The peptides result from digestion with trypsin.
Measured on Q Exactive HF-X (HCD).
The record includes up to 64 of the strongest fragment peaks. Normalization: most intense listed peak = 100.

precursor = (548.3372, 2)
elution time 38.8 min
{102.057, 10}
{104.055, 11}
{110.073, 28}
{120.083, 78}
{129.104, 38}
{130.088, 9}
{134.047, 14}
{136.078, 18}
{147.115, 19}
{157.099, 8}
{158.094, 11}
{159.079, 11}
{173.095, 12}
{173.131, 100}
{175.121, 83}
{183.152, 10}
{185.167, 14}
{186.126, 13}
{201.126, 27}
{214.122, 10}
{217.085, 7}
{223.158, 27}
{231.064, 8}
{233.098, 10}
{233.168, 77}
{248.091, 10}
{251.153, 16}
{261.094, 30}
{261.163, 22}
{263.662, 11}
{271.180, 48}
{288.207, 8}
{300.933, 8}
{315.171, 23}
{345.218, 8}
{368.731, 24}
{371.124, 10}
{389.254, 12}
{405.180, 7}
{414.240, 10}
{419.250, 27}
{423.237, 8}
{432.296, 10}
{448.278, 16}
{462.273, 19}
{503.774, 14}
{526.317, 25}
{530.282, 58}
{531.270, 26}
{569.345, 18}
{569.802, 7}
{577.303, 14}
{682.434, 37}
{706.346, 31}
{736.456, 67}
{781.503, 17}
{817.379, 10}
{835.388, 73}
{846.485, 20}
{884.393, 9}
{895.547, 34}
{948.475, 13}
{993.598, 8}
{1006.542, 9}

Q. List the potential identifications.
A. SLNVIHTALK
Assignment confidence: 99%

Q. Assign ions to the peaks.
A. 110.073 is imm H, 129.104 is y1-H2O, 130.088 is y1-NH3, 147.115 is y1, 173.131 is a2, 201.126 is b2, 315.171 is b3, 414.240 is b4, 448.278 is y8^2, 569.345 is y5, 682.434 is y6, 781.503 is y7, 895.547 is y8